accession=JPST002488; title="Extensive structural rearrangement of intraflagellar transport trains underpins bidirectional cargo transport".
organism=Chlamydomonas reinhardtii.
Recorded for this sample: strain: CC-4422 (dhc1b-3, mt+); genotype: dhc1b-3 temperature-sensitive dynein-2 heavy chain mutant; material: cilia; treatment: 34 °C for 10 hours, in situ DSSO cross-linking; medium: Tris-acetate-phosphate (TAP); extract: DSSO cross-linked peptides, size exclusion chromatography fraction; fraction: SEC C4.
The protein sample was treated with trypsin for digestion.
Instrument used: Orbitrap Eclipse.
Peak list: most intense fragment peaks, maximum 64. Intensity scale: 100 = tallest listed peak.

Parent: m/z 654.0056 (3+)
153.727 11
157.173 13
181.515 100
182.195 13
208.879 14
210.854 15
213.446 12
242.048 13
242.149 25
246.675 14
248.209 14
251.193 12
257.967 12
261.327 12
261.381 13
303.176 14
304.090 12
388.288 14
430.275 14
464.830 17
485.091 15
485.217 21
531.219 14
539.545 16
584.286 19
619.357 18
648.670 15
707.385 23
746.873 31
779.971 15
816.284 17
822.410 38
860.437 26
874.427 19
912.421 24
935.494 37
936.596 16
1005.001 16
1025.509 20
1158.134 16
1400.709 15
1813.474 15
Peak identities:
  822.410 y6
  935.494 y7
  912.421 b8
  707.385 y5
  485.217 b4
  1025.509 b9
  584.286 b5
  619.357 b6-CH4SO
  303.176 y2
Proposed sequence: SHM[Oxidation]LVVDNLLDLQYQR, probability 0.90
Modified residues: oxidation on M3
Chemical formula: C85H138N24O27S
Monoisotopic mass: 1958.9884 Da
Matched intensity: 26%
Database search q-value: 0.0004
Source protein: Dynein regulatory complex subunit 2 (DRC2, A8JB22)
Taxon: Chlamydomonas reinhardtii
Neutral mass: 1958.995 Da